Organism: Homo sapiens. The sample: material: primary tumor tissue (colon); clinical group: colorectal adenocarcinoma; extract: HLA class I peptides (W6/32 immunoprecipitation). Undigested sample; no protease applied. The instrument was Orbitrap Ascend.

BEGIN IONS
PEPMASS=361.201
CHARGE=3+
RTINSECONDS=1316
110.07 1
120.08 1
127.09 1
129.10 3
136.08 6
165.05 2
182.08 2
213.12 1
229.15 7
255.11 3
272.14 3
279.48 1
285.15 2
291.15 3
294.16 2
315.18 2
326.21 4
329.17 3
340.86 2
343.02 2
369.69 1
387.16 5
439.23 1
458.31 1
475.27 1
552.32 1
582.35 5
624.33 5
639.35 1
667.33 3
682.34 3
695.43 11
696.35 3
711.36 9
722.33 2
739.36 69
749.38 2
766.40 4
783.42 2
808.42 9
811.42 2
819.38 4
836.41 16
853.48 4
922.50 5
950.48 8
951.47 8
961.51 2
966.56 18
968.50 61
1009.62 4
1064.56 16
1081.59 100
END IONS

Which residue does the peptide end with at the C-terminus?
Leucine or isoleucine, symbol L/I.

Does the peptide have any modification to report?
No.

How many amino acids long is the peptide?
9 residues.

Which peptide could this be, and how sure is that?
DRDRRGPPL
Certainty: 99%

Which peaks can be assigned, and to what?
229.15	y2
255.11	b2-NH3
272.14	b2
326.21	y3
369.69	b6-H2O++
387.16	b3
475.27	y8-NH3++
682.34	b5-NH3
695.43	y6
739.36	b6-NH3
836.41	b7-NH3
922.50	a8
950.48	b8
966.56	y8
1081.59	parent